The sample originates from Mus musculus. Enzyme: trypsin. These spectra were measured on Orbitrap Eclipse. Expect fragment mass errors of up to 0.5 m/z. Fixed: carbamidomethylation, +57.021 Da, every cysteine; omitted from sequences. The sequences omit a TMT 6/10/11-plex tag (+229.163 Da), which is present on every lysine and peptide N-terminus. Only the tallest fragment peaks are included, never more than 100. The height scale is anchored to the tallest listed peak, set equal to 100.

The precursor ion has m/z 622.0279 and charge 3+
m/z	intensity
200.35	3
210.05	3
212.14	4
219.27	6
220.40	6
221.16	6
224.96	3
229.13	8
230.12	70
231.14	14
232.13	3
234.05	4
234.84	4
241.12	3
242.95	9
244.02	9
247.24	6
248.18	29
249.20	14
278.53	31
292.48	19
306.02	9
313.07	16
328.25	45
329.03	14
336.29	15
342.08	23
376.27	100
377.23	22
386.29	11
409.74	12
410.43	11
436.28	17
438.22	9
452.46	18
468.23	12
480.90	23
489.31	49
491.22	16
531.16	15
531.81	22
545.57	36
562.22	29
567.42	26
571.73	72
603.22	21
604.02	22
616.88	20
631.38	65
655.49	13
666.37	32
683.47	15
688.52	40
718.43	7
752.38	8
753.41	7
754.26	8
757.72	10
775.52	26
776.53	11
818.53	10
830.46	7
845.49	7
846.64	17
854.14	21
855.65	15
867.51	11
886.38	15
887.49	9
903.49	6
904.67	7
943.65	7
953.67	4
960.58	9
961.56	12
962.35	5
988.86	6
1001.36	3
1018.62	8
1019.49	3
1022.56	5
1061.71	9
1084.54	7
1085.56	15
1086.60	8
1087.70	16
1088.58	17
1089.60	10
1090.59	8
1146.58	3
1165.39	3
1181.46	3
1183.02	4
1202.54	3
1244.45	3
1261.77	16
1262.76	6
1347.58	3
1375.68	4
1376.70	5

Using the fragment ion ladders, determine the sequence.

From precursor m/z 622.0279 and charge 3+, the neutral mass comes to 1863.062 Da.

Stepping through the y ions from the C-terminus, beginning from water plus a proton (19.018):
y1 376.27: +357.25 = K(+229.16)
y2 489.31: +113.04 = L/I
y3 603.22: +113.91 = N
y4 718.43: +115.21 = D
y5 775.52: +57.09 = G
y6 904.67: +129.15 = E
y7 961.56: +56.89 = G
y8 1018.62: +57.06 = G
y9 1181.46: +162.84 = Y
Spacing between the final y ion and MH+: 682.61 = a gap (residues unknown)

Series: b; read from: N-terminus; start: a proton (1.007):
b1 386.29: +385.28 = R with the terminal +229.16
b 683.47: +297.18 = perhaps C(+57.02) + H (order unknown)
b 846.64: +163.17 = Y
b 903.49: +56.85 = G
b 960.58: +57.09 = G
b 1146.58: +186.00 = perhaps W, or A + D, or E + G, or S + V (order unknown)
b 1261.77: +115.19 = D
b 1375.68: +113.91 = N
Gap between the last b ion and the whole peptide (MH+, less water): 470.38 = perhaps K(+229.16) + L/I (order unknown)

So far the sequence reads R{297.18}YGGEGDNLK, with masses in place of the unread parts. L is written for L/I.

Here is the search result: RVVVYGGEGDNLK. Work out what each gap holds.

VVV accounts for the 297.18 gap (calc. 297.205).
Calculated mass 1863.062 Da; observed 1863.062 Da.

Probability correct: 0.99
Interpreted peaks: 376.27 [y1]; 377.23 [y1 isotope]; 386.29 [b1]; 452.46 [b6 2+]; 468.23 [b2-NH3]; 480.90 [b7 2+]; 489.31 [y2]; 545.57 [b8 2+]; 567.42 [b3-NH3]; 603.22 [y3]; 631.38 [b10 2+]; 655.49 [a4]; 666.37 [b4-NH3]; 683.47 [b4]; 688.52 [b11 2+]; 718.43 [y4]; 775.52 [y5]; 776.53 [y5 isotope]; 818.53 [a5]; 846.64 [b5]; 903.49 [b6]; 904.67 [y6]; 960.58 [b7]; 961.56 [y7]; 1018.62 [y8]; 1019.49 [y8 isotope]; 1146.58 [b9]; 1181.46 [y9]; 1261.77 [b10]; 1262.76 [b10 isotope]; 1375.68 [b11]